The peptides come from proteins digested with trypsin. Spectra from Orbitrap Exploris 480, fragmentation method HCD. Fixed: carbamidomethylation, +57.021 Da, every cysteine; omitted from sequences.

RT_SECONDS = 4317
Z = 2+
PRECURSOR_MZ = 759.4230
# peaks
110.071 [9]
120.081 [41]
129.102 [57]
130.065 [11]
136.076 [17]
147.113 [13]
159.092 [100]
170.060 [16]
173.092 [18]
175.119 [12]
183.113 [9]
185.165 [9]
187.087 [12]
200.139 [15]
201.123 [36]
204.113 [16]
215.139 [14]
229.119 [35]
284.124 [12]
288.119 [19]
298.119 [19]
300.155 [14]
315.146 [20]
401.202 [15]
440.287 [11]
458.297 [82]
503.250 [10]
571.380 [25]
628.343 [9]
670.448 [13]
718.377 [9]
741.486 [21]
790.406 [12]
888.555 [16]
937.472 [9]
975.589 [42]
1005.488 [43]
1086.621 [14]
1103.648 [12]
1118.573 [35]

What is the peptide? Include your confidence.
EVWQSFAVLPTIK (99%)

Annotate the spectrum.
120.081 → Imm-F
129.102 → y1-H2O
147.113 → y1
159.092 → Imm-W
201.123 → a2
215.139 → TI internal
229.119 → b2
315.146 → WQ internal
440.287 → y4-H2O
458.297 → y4
571.380 → y5
670.448 → y6
741.486 → y7
888.555 → y8
975.589 → y9
1086.621 → y10-NH3
1103.648 → y10

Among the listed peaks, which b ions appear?
b2.

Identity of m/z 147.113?
m/z 147.113: y1, the last residue (K), charge 1+.